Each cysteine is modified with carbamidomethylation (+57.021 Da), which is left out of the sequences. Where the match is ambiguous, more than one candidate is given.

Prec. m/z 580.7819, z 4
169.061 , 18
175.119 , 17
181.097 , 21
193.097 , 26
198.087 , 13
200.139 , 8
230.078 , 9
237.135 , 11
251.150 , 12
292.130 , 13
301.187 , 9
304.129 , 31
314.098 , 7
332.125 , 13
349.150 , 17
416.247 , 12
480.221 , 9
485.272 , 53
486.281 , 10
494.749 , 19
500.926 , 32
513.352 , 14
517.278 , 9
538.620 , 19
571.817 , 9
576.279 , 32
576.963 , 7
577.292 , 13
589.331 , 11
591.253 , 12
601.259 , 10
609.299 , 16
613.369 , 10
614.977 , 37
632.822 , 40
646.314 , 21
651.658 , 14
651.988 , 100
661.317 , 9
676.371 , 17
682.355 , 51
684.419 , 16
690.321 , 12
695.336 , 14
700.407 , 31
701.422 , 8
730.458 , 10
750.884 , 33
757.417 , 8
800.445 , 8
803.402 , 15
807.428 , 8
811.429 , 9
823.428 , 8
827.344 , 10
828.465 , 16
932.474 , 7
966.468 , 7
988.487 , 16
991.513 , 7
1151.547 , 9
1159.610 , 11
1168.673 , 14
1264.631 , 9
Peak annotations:
ion	m/z
y3	301.187
y5	485.272
y6	613.369
y8	828.465
y9	988.487
y9++	494.749
y10	1151.547
y10++	576.279
y11	1264.631
y11++	632.822
y12++	682.355
y13++	750.884
y13+++	500.926
y14++	807.428
y14+++	538.620
y15+++	576.963
y16+++	614.977
y8-NH3	811.429
b2-H2O	169.061
b3-H2O	332.125
internal ND	230.078
internal HV	237.135
internal LH	251.150
internal YQ	292.130
internal GYQ	349.150
internal NDLH	480.221
y15+++ 13C	577.292
Candidate: EGYQNDLHVLYCQSKPSGPK
Est. probability: 99%
Could also be: -
Modifications: only the fixed ones
Precursor error: +1.3 ppm
Share of listed intensity explained: 48%
Cleavages seen: 12 of 19
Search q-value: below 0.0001
Taxon: Nematostella vectensis
Precursor neutral mass: 2319.098 Da
Stretches of unproven order: E1-Q4, Q13-S14, P16-S17, G18-K20

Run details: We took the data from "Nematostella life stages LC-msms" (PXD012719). In terms of species, the sample is from Nematostella vectensis. The protease here was trypsin. Instrument used: Q Exactive. Fragmentation used: HCD.